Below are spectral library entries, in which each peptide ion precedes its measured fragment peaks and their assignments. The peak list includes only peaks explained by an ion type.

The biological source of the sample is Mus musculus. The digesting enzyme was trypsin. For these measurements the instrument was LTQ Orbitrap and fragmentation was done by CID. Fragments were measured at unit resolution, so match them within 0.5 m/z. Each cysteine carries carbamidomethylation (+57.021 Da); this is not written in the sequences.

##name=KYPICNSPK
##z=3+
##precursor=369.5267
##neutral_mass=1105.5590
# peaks
147.07=38 = y1 / 223.22=25 = y4^2+ / 251.82=90 = b4^2+ /
292.32=26 = b2 / 303.33=170 = y5^2+ / 331.85=999 = b5^2+ /
359.92=37 = y6^2+ / 389.04=125 = b6^2+ or b3 / 408.45=51 = y7^2+ /
445.29=649 = y4 / 446.30=124 = y4 isotope / 502.34=209 = b4 /
503.35=65 = b4 isotope / 605.33=352 = y5 / 606.30=96 = y5 isotope
//
How sure: 99%